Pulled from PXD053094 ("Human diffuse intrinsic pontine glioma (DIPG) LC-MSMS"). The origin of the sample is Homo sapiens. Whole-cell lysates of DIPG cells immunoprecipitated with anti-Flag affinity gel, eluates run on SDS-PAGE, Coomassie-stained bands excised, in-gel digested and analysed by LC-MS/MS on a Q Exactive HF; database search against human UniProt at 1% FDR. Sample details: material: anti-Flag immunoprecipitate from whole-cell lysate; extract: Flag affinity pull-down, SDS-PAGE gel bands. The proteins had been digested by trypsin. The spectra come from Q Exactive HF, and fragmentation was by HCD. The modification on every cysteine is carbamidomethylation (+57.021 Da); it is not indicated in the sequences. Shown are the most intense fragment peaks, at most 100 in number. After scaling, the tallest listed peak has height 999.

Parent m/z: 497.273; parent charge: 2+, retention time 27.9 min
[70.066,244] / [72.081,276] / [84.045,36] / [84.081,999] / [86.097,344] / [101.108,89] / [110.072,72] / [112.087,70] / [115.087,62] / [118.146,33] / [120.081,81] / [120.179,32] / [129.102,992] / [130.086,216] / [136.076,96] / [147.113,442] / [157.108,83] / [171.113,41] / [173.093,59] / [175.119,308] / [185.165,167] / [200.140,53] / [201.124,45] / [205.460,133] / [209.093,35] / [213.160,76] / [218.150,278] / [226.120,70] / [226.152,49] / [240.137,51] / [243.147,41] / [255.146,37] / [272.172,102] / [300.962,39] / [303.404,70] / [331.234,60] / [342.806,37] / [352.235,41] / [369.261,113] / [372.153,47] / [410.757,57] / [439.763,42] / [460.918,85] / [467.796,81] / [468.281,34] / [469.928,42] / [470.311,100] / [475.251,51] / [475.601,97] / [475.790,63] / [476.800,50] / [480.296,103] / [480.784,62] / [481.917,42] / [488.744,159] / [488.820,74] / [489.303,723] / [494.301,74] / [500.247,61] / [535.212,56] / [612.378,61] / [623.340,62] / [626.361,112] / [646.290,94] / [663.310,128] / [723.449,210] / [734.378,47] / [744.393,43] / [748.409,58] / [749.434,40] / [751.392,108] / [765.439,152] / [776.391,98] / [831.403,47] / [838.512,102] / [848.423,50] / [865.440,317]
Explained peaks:
84.05 → imm(E-H2O)
84.08 → imm(K-NH3)
86.10 → imm(L/I)
101.11 → a1
129.10 → y1-H2O
130.09 → y1-NH3
136.08 → imm(Y)
147.11 → y1
200.14 → y2-H2O
201.12 → y2-NH3
218.15 → y2
226.12 → b2-NH3
243.15 → b2
331.23 → y3
372.15 → internal-NQE
494.30 → y4
500.25 → b4
535.21 → internal-NQEY
623.34 → y5
663.31 → b5
734.38 → y6-NH3
751.39 → y6
776.39 → b6
848.42 → y7-NH3
865.44 → y7
First choice: KNQEYIAK (near certain)
PTMs: none; Chemical formula: C44H72N12O14; Bond coverage: 7 of 7; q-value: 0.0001; Stretches of unproven order: none